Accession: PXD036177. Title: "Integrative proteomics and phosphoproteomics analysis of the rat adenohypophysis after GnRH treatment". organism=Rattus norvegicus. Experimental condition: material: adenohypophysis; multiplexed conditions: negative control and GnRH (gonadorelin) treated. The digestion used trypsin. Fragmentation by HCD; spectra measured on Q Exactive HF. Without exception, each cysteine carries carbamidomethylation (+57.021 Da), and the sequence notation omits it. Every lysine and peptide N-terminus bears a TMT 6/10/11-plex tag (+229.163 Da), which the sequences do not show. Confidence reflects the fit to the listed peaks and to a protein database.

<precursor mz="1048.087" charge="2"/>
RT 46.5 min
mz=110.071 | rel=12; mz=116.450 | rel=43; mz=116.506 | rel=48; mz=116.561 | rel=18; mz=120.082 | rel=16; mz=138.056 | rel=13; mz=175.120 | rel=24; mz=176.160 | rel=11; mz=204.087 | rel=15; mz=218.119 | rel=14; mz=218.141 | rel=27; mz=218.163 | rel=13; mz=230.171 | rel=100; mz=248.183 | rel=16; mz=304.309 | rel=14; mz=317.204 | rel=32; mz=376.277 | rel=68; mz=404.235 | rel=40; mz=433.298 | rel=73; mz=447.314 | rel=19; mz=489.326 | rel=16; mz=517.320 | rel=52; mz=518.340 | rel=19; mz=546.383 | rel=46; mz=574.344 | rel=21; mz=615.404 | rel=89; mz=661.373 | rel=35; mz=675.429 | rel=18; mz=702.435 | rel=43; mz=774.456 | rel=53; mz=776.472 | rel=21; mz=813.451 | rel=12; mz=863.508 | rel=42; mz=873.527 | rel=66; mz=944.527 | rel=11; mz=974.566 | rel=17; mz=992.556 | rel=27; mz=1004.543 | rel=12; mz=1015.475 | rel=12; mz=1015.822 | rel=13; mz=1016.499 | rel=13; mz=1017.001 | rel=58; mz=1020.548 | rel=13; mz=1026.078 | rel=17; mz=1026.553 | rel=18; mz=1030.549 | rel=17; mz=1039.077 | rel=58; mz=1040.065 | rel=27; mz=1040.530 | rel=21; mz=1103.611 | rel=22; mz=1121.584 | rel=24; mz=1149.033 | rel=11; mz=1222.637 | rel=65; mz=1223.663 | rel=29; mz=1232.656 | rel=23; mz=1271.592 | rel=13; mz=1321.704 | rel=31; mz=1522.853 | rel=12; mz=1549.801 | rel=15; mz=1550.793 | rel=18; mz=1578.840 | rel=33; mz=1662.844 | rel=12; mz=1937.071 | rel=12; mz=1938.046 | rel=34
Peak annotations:
376.28  y1+ +K
433.30  y2+ +G
546.38  y3+ +L
675.43  y4+ +E
776.47  y5+ +T
863.51  y6+ +S
992.56  y7+ +E
1121.58  y8+ +E
1222.64  y9+ +T
1321.70  y10+ +V
1578.84  y13+ +GSL
317.20  b1+ +S
404.24  b2+ +S
517.32  b3+ +I
574.34  b4+ +G
661.37  b5+ +S
774.46  b6+ +L
873.53  b7+ +V
974.57  b8+ +T
1103.61  b9+ +E
1232.66  b10+ +E
1549.80  b13+ +STE
1662.84  b14+ +L
489.33  a3+
1039.08  parent-H2O++
230.17  intact tag
1550.79  b13+ isotope
Ranked matches:
1. SSIGSLVTEESTELGK	near certain, 99%
Molecular formula: C84[13C]8H157N19[15N]2O33 | Calculated monoisotopic mass: 2094.1462 Da | Protein match: A-kinase anchor protein SPHKAP (Sphkap, P0C6C0) | Protein positions: 593-608 | Order taken from the database: none